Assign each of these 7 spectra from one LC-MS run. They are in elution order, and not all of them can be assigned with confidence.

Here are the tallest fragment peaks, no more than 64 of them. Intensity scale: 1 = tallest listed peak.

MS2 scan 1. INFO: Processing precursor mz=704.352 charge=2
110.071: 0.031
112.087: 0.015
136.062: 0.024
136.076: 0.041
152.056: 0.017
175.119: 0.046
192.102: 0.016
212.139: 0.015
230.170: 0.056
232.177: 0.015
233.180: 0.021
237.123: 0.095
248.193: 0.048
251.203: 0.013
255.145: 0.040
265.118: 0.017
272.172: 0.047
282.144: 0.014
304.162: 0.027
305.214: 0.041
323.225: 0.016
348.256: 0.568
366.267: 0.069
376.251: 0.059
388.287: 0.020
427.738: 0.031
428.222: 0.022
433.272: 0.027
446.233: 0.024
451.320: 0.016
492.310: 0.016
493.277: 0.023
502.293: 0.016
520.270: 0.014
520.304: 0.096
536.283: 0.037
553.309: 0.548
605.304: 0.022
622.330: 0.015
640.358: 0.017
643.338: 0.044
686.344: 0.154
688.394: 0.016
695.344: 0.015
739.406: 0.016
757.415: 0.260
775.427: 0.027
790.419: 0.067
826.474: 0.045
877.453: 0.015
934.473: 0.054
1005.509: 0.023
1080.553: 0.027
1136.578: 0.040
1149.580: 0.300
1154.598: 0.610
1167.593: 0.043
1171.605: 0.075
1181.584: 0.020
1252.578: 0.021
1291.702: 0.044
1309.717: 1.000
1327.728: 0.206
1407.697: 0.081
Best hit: (+304.21)-AGSPAS(+79.97)PPSPR
Reliability: 0.99
Close rivals: none in contention
Molecular formula: C51[13C]7H96N15[15N]2O21P | Monoisotopic mass: 1406.6880 Da | Matched intensity: 38%
Peak annotations: 175.119 -> y(1)+, 272.172 -> y(2)+, 553.309 -> y(5)+, 376.251 -> b(1)+, 433.272 -> b(2)+, 520.304 -> b(3)+, 688.394 -> b(5)+, 255.145 -> y(2)-NH3+, 536.283 -> y(5)-NH3+, 622.330 -> y(6)-H3PO4+, 790.419 -> y(8)-H3PO4+, 877.453 -> y(9)-H3PO4+, 934.473 -> y(10)-H3PO4+, 502.293 -> b(3)-H2O+, 757.415 -> b(6)-H3PO4+, 348.256 -> a(1)+, 492.310 -> a(3)+, 695.344 -> p-H2O++, 1407.697 -> p+, 282.144 -> PPS internal, 112.087 -> imm(R-NH3), 305.214 -> tag ion

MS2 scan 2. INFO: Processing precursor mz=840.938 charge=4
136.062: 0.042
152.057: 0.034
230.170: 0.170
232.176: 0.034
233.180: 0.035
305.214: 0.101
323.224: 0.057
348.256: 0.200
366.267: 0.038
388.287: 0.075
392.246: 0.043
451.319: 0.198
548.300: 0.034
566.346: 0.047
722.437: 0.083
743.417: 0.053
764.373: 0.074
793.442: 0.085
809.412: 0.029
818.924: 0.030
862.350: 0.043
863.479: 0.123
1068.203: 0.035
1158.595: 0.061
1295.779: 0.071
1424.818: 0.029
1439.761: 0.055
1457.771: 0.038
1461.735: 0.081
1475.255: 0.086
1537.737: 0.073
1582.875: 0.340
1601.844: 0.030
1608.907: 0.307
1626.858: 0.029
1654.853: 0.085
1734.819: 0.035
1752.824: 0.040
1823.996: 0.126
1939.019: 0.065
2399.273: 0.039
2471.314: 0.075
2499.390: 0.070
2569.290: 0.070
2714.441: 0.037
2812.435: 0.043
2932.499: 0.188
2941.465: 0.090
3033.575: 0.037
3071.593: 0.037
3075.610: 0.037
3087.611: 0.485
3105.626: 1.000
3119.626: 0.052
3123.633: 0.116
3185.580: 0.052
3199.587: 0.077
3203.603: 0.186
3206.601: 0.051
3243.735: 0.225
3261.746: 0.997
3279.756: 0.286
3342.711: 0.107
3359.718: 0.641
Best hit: (+304.21)-SSS(+79.97)TDQK(+304.21)DSQPSEK(+304.21)APEDK(+304.21)
Reliability: 0.45
Close rivals: (+304.21)-SS(+79.97)STDQK(+304.21)DSQPSEK(+304.21)APEDK(+304.21) (0.40); (+304.21)-SSST(+79.97)DQK(+304.21)DSQPSEK(+304.21)APEDK(+304.21) (0.10)
Peak annotations under the best match: 451.319 -> y(1)+, 566.346 -> y(2)+, 863.479 -> y(5)+, 1295.779 -> y(6)+, 1424.818 -> y(7)+, 1608.907 -> y(9)+, 1823.996 -> y(11)+, 1939.019 -> y(12)+, 2499.390 -> y(14)+, 392.246 -> b(1)+, 862.350 -> b(5)+, 1537.737 -> b(8)+, 1752.824 -> b(10)+, 2569.290 -> b(15)+, 548.300 -> b(3)-H3PO4+, 764.373 -> b(5)-H3PO4+, 1439.761 -> b(8)-H3PO4+, 1654.853 -> b(10)-H3PO4+, 1734.819 -> b(10)-H2O+, 2471.314 -> b(15)-H3PO4+, 2812.435 -> b(18)-H3PO4+, 305.214 -> tag ion

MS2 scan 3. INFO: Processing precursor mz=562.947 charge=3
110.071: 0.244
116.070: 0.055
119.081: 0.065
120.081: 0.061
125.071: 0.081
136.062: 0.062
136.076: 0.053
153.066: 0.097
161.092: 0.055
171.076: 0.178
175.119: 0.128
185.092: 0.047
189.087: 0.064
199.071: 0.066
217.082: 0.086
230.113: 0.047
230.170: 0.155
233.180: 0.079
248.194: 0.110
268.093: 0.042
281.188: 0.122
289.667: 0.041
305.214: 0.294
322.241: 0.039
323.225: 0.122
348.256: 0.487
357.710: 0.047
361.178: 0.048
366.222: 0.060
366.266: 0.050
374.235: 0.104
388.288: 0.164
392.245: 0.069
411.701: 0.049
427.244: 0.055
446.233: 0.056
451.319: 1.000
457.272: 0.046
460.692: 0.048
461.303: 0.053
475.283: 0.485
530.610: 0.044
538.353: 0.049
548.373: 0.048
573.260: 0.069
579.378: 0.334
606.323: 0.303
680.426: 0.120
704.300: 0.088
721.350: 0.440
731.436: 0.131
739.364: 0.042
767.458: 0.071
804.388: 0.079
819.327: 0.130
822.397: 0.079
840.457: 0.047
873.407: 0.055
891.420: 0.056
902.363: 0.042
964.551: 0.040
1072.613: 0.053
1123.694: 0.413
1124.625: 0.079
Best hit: (+304.21)-ST(+79.97)MDTSTQK(+304.21)
Reliability: 0.65
Close rivals: (+304.21)-S(+79.97)TMDTSTQK(+304.21) (0.30)
Peak annotations under the best match: 451.319 -> y(1)+, 579.378 -> y(2)+, 680.426 -> y(3)+, 767.458 -> y(4)+, 392.245 -> b(1)+, 573.260 -> b(2)+, 704.300 -> b(3)+, 819.327 -> b(4)+, 475.283 -> b(2)-H3PO4+, 606.323 -> b(3)-H3PO4+, 721.350 -> b(4)-H3PO4+, 822.397 -> b(5)-H3PO4+, 902.363 -> b(5)-H2O+, 161.092 -> TS-CO internal, 171.076 -> TS-H2O internal, 189.087 -> TS internal, 199.071 -> DT-H2O internal, 217.082 -> DT internal, 230.113 -> TQ internal, 305.214 -> tag ion

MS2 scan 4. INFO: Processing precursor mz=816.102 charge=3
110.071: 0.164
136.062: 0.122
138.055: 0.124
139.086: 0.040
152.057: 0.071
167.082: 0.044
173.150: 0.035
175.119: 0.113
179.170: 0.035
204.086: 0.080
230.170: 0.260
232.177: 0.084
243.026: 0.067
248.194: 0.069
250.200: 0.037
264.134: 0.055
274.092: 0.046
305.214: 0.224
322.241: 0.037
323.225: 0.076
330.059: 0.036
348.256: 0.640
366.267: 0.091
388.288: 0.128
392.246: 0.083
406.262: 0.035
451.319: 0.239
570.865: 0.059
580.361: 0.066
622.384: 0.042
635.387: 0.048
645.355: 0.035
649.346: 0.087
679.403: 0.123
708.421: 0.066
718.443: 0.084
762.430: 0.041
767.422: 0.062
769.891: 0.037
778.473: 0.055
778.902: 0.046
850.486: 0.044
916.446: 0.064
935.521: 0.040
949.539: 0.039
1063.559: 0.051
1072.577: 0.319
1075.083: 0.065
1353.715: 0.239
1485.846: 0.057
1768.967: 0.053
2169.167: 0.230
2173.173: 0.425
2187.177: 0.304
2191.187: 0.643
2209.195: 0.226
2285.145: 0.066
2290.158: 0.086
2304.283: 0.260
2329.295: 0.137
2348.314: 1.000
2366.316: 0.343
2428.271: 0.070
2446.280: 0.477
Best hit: (+304.21)-SSTS(+79.97)LTSEEK(+304.21)QEK(+304.21)
Reliability: 0.40
Close rivals: (+304.21)-SST(+79.97)SLTSEEK(+304.21)QEK(+304.21) (0.35); (+304.21)-SS(+79.97)TSLTSEEK(+304.21)QEK(+304.21) (0.10)
Peak annotations under the best match: 451.319 -> y(1)+, 580.361 -> y(2)+, 708.421 -> y(3)+, 570.865 -> y(4)++, 635.387 -> y(5)++, 1485.846 -> y(7)+, 850.486 -> y(9)++, 392.246 -> b(1)+, 935.521 -> y(11)-H3PO4++, 649.346 -> b(4)-H3PO4+, 762.430 -> b(5)-H3PO4+, 1768.967 -> b(11)-H3PO4+, 2446.280 -> p+, 305.214 -> tag ion

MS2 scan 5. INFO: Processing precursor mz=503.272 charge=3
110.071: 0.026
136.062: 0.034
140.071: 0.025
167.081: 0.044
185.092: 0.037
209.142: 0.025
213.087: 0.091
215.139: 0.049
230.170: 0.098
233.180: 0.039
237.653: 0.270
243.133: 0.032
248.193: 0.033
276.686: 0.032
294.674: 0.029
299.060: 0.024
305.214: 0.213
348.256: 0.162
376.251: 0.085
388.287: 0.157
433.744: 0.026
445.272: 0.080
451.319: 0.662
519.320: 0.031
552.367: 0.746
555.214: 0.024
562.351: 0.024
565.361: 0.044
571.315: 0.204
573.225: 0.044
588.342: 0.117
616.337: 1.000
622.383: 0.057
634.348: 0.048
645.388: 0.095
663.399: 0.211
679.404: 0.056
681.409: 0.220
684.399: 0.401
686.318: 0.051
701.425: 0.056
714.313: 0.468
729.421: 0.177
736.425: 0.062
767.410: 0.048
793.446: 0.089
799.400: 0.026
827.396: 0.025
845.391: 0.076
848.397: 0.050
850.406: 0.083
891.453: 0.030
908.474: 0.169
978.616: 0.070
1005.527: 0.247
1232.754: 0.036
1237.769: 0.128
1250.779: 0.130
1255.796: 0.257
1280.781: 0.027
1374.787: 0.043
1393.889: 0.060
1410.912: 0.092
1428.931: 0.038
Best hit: (+304.21)-AS(+79.97)GNLETK(+304.21)
Reliability: 0.90
Close rivals: (+304.21)-AS(+79.97)GNIETK(+304.21) (0.05)
Molecular formula: C49[13C]14H109N12[15N]4O23P | Monoisotopic mass: 1506.7940 Da | Matched intensity: 52%
Peak annotations under the best match: 451.319 -> y(1)+, 552.367 -> y(2)+, 276.686 -> y(2)++, 681.409 -> y(3)+, 376.251 -> b(1)+, 714.313 -> b(4)+, 827.396 -> b(5)+, 663.399 -> y(3)-H2O+, 445.272 -> b(2)-H3PO4+, 616.337 -> b(4)-H3PO4+, 729.421 -> b(5)-H3PO4+, 348.256 -> a(1)+, 686.318 -> a(4)+, 799.400 -> a(5)+, 215.139 -> LE-CO internal, 243.133 -> LE internal, 305.214 -> tag ion

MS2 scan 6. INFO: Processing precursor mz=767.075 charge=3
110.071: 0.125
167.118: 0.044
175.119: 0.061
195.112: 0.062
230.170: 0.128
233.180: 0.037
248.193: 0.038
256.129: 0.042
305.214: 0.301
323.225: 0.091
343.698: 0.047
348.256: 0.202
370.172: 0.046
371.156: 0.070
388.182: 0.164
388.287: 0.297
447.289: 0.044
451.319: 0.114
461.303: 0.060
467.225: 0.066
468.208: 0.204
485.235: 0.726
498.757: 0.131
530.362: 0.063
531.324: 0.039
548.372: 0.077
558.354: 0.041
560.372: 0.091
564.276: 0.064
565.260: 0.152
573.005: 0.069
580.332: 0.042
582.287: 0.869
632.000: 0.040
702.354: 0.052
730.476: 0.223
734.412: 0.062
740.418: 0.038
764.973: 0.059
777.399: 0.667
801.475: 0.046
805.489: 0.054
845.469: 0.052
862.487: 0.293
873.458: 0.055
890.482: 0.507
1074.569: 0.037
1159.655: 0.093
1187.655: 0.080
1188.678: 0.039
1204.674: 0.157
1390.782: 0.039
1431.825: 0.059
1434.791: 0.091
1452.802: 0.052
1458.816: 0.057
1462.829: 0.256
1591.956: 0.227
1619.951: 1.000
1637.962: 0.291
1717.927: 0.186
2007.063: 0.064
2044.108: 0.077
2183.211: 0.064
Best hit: (+304.21)-RSC(+57.02)S(+79.97)IPSIK(+304.21)PPPGTN
Reliability: 0.80
Close rivals: (+304.21)-RSC(+57.02)SIPS(+79.97)IK(+304.21)PPPGTN (0.15)
Peak annotations under the best match: 388.182 -> y(4)+, 485.235 -> y(5)+, 582.287 -> y(6)+, 1717.927 -> b(9)+, 370.172 -> y(4)-H2O+, 371.156 -> y(4)-NH3+, 467.225 -> y(5)-H2O+, 468.208 -> y(5)-NH3+, 564.276 -> y(6)-H2O+, 565.260 -> y(6)-NH3+, 531.324 -> b(2)-NH3+, 777.399 -> b(4)-H3PO4+, 890.482 -> b(5)-H3PO4+, 1074.569 -> b(7)-H3PO4+, 1187.655 -> b(8)-H3PO4+, 1619.951 -> b(9)-H3PO4+, 734.412 -> p-H3PO4+++, 167.118 -> PP-CO internal, 195.112 -> PP internal, 256.129 -> PGT internal, 530.362 -> K(+304.21)P internal, 730.476 -> PSIK(+304.21) internal, 305.214 -> tag ion

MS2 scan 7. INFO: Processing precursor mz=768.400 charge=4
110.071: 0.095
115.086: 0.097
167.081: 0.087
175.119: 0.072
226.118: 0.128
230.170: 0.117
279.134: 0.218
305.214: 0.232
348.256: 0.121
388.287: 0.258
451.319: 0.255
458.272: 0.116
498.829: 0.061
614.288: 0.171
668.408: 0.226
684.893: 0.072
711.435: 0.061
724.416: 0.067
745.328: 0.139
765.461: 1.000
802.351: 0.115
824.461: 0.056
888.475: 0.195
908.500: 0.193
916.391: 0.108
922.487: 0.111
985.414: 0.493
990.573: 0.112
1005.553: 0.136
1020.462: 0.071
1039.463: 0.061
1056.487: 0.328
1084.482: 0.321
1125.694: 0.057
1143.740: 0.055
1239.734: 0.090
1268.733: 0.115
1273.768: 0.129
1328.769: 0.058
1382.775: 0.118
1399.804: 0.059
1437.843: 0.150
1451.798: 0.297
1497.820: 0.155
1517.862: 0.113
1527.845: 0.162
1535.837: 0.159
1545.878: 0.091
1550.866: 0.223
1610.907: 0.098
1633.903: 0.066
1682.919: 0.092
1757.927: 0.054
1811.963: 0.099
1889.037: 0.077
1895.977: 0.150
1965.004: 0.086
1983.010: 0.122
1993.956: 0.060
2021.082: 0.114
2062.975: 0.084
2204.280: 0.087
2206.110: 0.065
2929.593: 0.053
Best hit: (+304.21)-AETTEK(+304.21)NS(+79.97)VTEDSPQPPLPSVR
Reliability: 0.55
Close rivals: (+304.21)-AETTEK(+304.21)NSVTEDS(+79.97)PQPPLPSVR (0.15); (+304.21)-AETTEK(+304.21)NSVT(+79.97)EDSPQPPLPSVR (0.10)
Peak annotations under the best match: 175.119 -> y(1)+, 458.272 -> y(4)+, 668.408 -> y(6)+, 765.461 -> y(7)+, 990.573 -> y(9)+, 1268.733 -> b(6)+, 1382.775 -> b(7)+, 1993.956 -> b(12)+, 1451.798 -> b(8)-H3PO4+, 1550.866 -> b(9)-H3PO4+, 1895.977 -> b(12)-H3PO4+, 1983.010 -> b(13)-H3PO4+, 2062.975 -> b(13)-H2O+, 348.256 -> a(1)+, 305.214 -> tag ion

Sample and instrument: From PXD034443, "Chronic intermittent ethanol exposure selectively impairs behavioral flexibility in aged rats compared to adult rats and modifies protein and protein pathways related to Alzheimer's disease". The specimen is from Rattus norvegicus. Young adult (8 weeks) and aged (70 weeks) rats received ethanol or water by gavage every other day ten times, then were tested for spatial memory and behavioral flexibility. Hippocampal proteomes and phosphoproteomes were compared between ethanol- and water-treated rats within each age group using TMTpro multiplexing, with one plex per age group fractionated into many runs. Protease: trypsin. Data were collected on Q Exactive HF.